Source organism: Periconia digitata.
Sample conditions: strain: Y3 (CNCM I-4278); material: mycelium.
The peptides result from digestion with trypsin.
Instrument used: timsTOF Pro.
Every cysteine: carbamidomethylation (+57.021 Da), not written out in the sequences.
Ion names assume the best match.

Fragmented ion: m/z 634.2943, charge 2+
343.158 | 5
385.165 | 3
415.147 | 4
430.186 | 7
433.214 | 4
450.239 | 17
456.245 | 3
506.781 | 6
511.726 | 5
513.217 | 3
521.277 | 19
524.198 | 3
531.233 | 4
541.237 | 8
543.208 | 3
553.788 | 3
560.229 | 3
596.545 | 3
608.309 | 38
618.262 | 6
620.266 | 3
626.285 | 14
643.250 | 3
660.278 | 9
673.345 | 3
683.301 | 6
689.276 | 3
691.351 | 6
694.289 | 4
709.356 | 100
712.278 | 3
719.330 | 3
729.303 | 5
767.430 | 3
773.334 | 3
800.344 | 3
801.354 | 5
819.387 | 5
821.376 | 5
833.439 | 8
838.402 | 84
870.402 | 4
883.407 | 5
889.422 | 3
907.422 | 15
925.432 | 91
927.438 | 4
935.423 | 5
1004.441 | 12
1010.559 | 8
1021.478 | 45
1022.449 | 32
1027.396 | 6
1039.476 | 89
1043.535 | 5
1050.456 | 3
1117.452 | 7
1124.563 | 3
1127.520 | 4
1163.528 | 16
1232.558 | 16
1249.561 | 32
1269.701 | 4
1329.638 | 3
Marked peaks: {"y3 +FQR": 450.239, "y4 +A": 521.277, "y5 +S": 608.309, "y6 +T": 709.356, "y7 +E": 838.402, "y8 +S": 925.432, "y9 +N": 1039.476, "b3 +DLN": 343.158, "b4 +S": 430.186, "b6 +ET": 660.278, "y3-NH3": 433.214, "y6-H2O": 691.351, "y7-NH3": 821.376, "y8-H2O": 907.422, "y9-H2O": 1021.478, "y9-NH3": 1022.449, "y9-NH3²⁺": 511.726, "b6-NH3": 643.250, "b7-H2O": 729.303, "b8-H2O": 800.344}
Call: DLNSETSAFQR
Estimated probability: 0.99
Mods: none
Formula: C52H82N16O21
Monoisotopic mass: 1266.5840 Da
Error: -7.9 ppm
Matched intensity: 69%
Bond coverage: 7 of 10
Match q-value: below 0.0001
From protein: V-type proton ATPase subunit a (PDIGIT_LOCUS3810, A0A9W4U7K6)
Species: Periconia digitata
Observed mass: 1266.574 Da